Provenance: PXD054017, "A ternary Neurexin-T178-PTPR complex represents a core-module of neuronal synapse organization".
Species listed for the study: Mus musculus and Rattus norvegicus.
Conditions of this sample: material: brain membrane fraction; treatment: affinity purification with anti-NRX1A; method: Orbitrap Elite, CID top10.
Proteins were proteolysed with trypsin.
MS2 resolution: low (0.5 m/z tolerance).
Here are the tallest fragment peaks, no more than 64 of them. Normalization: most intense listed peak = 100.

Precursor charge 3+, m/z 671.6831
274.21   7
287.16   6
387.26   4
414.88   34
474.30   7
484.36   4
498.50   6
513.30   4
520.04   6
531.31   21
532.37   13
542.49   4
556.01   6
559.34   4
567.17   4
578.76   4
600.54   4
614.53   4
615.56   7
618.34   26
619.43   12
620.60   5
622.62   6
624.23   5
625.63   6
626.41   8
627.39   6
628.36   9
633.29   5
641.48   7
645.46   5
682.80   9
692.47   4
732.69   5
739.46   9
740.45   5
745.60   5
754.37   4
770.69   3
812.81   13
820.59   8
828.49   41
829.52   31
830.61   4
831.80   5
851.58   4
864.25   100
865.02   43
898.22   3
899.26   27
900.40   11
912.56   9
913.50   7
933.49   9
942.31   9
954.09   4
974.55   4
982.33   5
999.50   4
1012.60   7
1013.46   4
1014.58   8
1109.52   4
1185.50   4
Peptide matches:
- [Acetyl]-MLPSSIQISGEPLSGAEVR (0.90)
Modified residues: acetylation on the N-terminus
Molecular formula: C86H145N23O30S
Calculated mass: 2012.0248 Da
Precursor error: +1.3 ppm
Share of listed intensity explained: 43%
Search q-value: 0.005
Observed mass: 2012.027 Da
Stretches of unproven order: M1-L2, P3-I8, G10-E11, P12-L13, A16-E17, V18-R19
Fragment assignments: y2 (274.21) | y4 (474.30) | y5 (531.31) | y6 (618.34) | y8 (828.49) | y8++ (414.88) | y10 (1014.58) | y17++ (864.25) | b2 (287.16) | b8 (912.56) | b9 (999.50) | y5-H2O (513.30) | y6 13C (619.43)